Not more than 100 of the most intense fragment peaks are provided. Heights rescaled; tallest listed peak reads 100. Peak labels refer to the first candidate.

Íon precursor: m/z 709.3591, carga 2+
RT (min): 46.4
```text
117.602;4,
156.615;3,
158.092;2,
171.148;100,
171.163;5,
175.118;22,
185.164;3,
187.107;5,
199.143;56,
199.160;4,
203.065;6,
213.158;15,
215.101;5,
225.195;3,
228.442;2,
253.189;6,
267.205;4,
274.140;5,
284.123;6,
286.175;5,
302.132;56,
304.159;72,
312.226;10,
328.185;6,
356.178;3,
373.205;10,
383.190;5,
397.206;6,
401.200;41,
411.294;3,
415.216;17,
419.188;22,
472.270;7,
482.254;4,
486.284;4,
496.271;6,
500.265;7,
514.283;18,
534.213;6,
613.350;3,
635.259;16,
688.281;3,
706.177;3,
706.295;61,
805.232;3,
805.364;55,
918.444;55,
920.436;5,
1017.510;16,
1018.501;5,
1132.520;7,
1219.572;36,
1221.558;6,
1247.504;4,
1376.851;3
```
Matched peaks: 175.118 -> y1+ +R, 304.159 -> y2+ +E, 419.188 -> y3+ +D, 534.213 -> y4+ +D, 635.259 -> y5+ +T, 706.295 -> y6+ +A, 805.364 -> y7+ +V, 918.444 -> y8+ +L, 1017.510 -> y9+ +V, 1219.572 -> y11+ +SD, 199.143 -> b2+ +VV, 286.175 -> b3+ +S, 401.200 -> b4+ +D, 500.265 -> b5+ +V, 613.350 -> b6+ +L, 158.092 -> y1-NH3+, 688.281 -> y6-H2O+, 383.190 -> b4-H2O+, 482.254 -> b5-H2O+, 171.148 -> a2+, 373.205 -> a4+, 472.270 -> a5+, 185.164 -> internal-VL-CO, 187.107 -> internal-VS, 203.065 -> internal-SD, 213.158 -> internal-VL, 215.101 -> internal-DV, 284.123 -> internal-VSD-H2O, 302.132 -> internal-VSD, 312.226 -> internal-VLV, 328.185 -> internal-DVL, 415.216 -> internal-SDVL
Best candidate: VVSDVLVATDDER (0.99)
Chemical formula: C59H100N16O24; Theoretical neutral mass: 1416.7096 Da; Backbone bonds with an ion: 11 of 12; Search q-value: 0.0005; Taxon: Nitrospira moscoviensis; Residues the ladder does not order: none

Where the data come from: Source species: Nitrospira moscoviensis. The sample: run type: fraction series; strain: M-1; genome: NZ_CP011801.1; material: cells; medium: NOB mineral salts medium with nitrite; setting: membrane bioreactor, steady state; extract: soluble protein fraction, high pH reversed-phase fractionated; fraction: high pH fraction 1. Peptides were produced with trypsin as the protease. Measurements were performed with Q Exactive as the instrument.